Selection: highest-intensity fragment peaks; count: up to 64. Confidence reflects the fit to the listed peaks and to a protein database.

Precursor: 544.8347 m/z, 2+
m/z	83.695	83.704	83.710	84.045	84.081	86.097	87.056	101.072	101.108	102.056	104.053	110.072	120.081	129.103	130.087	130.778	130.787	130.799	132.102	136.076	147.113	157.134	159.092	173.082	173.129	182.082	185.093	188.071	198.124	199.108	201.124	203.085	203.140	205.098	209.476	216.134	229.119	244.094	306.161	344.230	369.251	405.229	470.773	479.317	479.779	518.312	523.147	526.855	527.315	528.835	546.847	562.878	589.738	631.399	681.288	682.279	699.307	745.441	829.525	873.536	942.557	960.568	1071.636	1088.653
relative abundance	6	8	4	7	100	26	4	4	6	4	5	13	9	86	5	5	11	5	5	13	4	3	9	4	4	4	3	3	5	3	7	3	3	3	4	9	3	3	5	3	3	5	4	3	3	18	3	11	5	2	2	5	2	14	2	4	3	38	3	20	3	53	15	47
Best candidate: KSKNILVRM, probability 99%
Mods: none | Molecular formula: C47H89N15O12S | Error: +1.2 ppm | Bonds covered: 7 of 8 | Protein match: Large ribosomal subunit protein bL33m (MRPL33, O75394) | Organism: Homo sapiens | Observed mass: 1087.655 Da
Peak identities:
- Imm-K-17, 84.081
- Imm-L/I, 86.097
- Imm-N, 87.056
- a1, 101.108
- Imm-M, 104.053
- b2-18, 198.124
- b2-17, 199.108
- b2, 216.134
- y2, 306.161
- b3, 344.230
- y3, 405.229
- y4, 518.312
- y5, 631.399
- y6, 745.441
- y7, 873.536
- y8-18, 942.557
- y8, 960.568

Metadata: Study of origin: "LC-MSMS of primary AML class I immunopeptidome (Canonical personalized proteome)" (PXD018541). Sample organism: Homo sapiens. Recorded for this sample: material: leukemic blasts; clinical group: acute myeloid leukemia; extract: MHC class I peptides. No digest: the peptides were measured without adding a protease. Acquisition instrument: Q Exactive HF.